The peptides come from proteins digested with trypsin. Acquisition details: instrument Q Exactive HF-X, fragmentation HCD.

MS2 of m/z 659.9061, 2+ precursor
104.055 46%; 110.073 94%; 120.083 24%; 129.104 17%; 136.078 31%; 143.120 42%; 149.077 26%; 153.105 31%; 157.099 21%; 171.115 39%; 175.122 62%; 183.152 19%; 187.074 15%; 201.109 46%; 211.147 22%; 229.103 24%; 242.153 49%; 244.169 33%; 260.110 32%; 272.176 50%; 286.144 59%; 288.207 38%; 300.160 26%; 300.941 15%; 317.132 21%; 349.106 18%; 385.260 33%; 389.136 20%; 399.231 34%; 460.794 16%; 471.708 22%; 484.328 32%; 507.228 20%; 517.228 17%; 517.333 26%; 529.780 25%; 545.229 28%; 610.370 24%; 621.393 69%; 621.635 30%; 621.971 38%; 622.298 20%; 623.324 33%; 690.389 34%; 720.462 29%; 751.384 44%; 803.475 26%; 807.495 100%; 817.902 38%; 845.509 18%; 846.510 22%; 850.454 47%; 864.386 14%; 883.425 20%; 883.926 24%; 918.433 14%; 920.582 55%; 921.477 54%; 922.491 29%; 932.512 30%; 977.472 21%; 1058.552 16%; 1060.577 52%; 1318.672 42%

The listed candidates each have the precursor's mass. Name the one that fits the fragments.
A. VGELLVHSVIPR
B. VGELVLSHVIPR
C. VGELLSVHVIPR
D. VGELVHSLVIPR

Pick C, VGELLSVHVIPR.

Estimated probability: 99%
Identified fragments: 110.073 is imm(H), 129.104 is a2+, 157.099 is b2+, 175.122 is y1+, 272.176 is y2+, 286.144 is b3+, 300.160 is internal-GEL, 385.260 is y3+, 399.231 is b4+, 460.794 is y8++, 484.328 is y4+, 517.333 is y9++, 610.370 is y11++, 621.393 is y5+, 720.462 is y6+, 807.495 is y7+, 920.582 is y8+